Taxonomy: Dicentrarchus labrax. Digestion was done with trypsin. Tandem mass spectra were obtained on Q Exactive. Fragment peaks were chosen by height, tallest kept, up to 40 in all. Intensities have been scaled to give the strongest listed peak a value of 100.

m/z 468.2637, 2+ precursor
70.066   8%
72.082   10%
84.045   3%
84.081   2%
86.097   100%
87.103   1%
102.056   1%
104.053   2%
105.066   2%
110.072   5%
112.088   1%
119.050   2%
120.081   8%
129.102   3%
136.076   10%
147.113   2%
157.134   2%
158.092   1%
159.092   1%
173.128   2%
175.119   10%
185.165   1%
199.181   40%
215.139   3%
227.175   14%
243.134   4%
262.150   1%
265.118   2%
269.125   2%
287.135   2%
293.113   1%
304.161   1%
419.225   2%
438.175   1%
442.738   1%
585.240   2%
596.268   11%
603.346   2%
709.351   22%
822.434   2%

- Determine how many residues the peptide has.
  Peptide length = 7 residues.

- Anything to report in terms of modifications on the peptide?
  The answer is no.

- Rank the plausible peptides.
  #1 LLLEYER (near certain)

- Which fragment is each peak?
  immonium E-H2O 84.045; immonium L/I 86.097; immonium E 102.056; immonium R-NH3 112.088; immonium Y 136.076; y(1)-NH3 158.092; y(1) 175.119; a(2) 199.181; internal-LE-CO 215.139; b(2) 227.175; internal-LE 243.134; internal-EY-CO 265.118; y(2)-NH3 287.135; internal-EY 293.113; y(2) 304.161; y(4) 596.268; y(5) 709.351; y(6) 822.434

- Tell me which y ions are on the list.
  y1, y2, y4, y5 and y6.

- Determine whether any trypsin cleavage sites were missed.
  None.

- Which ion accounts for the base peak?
  m/z 86.097 is due to immonium L/I, that is, the immonium ion of leucine or isoleucine.

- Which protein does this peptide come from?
  Urocanate hydratase (A0A8C4FDF0), residues 457 to 463; the same sequence is also encoded elsewhere (other genes: 8).